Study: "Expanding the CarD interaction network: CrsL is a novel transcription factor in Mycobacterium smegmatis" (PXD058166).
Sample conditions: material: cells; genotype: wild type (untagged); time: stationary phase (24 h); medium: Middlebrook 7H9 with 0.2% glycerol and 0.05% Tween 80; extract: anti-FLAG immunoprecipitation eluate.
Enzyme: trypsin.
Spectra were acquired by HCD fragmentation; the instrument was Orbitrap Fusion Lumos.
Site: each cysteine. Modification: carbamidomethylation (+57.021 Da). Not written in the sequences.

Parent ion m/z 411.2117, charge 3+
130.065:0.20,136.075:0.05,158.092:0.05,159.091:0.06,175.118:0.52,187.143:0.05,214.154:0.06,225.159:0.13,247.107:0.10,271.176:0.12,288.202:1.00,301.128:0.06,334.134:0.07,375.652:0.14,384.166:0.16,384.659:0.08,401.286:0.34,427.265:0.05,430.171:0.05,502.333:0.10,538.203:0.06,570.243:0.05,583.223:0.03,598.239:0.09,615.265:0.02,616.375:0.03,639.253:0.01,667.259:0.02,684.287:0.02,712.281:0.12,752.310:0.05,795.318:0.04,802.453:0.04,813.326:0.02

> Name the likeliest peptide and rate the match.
{"EYHWNTLLR": 0.99}

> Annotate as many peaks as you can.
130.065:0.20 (unknown),136.075:0.05 (immonium Y),158.092:0.05 (y1-NH3),159.091:0.06 (immonium W),175.118:0.52 (y1),187.143:0.05 (unknown),214.154:0.06 (unknown),225.159:0.13 (unknown),247.107:0.10 (unknown),271.176:0.12 (y2-NH3),288.202:1.00 (y2),301.128:0.06 (internal YH),334.134:0.07 (unknown),375.652:0.14 (unknown),384.166:0.16 (unknown),384.659:0.08 (unknown),401.286:0.34 (y3),427.265:0.05 (unknown),430.171:0.05 (b3),502.333:0.10 (y4),538.203:0.06 (unknown),570.243:0.05 (unknown),583.223:0.03 (unknown),598.239:0.09 (b4-H2O),615.265:0.02 (unknown),616.375:0.03 (y5),639.253:0.01 (unknown),667.259:0.02 (unknown),684.287:0.02 (unknown),712.281:0.12 (b5-H2O),752.310:0.05 (unknown),795.318:0.04 (unknown),802.453:0.04 (y6),813.326:0.02 (b6-H2O)

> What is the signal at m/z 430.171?
It is b3 at m/z 430.171: the first 3 residues (EYH), charge 1+.

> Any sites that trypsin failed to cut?
None were missed.

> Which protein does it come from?
Nitrilase/cyanide hydratase and apolipoprotein N-acyltransferase (MSMEG_3347, A0QXL6), residues 183 to 191.

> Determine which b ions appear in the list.
b3.